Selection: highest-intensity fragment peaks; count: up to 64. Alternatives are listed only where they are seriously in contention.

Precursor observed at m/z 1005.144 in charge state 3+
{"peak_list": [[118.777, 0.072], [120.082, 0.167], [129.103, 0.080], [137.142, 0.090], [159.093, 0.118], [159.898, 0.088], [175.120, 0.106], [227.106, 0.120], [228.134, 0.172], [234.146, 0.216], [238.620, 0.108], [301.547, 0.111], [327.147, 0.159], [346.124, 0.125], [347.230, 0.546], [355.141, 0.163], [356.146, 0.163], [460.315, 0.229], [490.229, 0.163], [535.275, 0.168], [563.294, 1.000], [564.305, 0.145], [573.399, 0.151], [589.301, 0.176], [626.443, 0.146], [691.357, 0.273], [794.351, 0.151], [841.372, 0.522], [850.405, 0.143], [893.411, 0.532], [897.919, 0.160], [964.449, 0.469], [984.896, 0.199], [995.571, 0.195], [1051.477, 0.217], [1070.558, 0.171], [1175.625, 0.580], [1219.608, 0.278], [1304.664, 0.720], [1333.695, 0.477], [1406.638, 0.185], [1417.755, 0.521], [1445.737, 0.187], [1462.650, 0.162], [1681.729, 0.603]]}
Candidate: DFLNVTTEANILPEETSSSASDQPYQR picked at isotope +1
Estimated confidence: probable, 90%
Modifications: none
Molecular formula: C128H198N34O50
Explained intensity: 39%
Bonds covered: 10 of 26
Taxon: Homo sapiens
Precursor neutral mass: 3012.410 Da (M+1 peak)
Fragment ions: imm. F (120.082) | y1 (175.120) | int(PEE) (356.146) | b4 (490.229) | y4 (563.294) | b5 (589.301) | y5 (691.357) | y15++ (841.372) | y7 (893.411) | y16++ (897.919) | y8 (964.449) | y9 (1051.477) | y15 (1681.729)

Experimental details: The sample is from Homo sapiens. Proteins were subjected to digestion with trypsin. Fragmentation type: HCD.